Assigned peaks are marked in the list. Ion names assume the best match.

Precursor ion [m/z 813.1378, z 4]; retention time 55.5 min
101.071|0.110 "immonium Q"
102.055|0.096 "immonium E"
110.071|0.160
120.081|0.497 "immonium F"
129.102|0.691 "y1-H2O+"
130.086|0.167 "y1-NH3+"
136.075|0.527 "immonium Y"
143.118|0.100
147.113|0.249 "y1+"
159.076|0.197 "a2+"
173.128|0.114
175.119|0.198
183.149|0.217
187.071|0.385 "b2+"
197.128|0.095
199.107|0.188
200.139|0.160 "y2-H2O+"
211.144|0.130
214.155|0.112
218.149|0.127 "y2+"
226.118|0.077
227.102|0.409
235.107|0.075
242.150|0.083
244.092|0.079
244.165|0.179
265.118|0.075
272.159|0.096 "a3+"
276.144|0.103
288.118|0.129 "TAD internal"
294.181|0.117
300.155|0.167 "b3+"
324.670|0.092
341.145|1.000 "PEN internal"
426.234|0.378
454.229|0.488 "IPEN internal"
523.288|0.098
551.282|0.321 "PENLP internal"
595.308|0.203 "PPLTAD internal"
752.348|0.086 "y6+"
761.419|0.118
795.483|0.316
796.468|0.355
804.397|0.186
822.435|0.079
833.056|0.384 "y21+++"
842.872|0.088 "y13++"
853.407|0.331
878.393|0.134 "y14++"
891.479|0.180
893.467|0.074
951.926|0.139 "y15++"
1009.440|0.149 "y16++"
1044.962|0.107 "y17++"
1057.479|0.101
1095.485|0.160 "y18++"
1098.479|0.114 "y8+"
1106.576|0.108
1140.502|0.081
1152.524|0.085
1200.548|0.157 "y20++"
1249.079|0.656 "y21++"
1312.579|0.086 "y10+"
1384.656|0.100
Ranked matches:
1. DAIPENLPPLTADFAEDKDVC[+57.0215]K[+58.0055]NYQEAK | 70%
2. something unlisted | 30%
Neutral mass: 3248.522 Da

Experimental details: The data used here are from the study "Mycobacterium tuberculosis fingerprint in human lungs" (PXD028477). Species in the dataset: Homo sapiens and Mycobacterium tuberculosis H37Rv. The sample: material: exhaled breath condensate; extract: total protein, trypsin digest. Enzymatic digestion was performed using trypsin. Acquired on Q Exactive HF-X.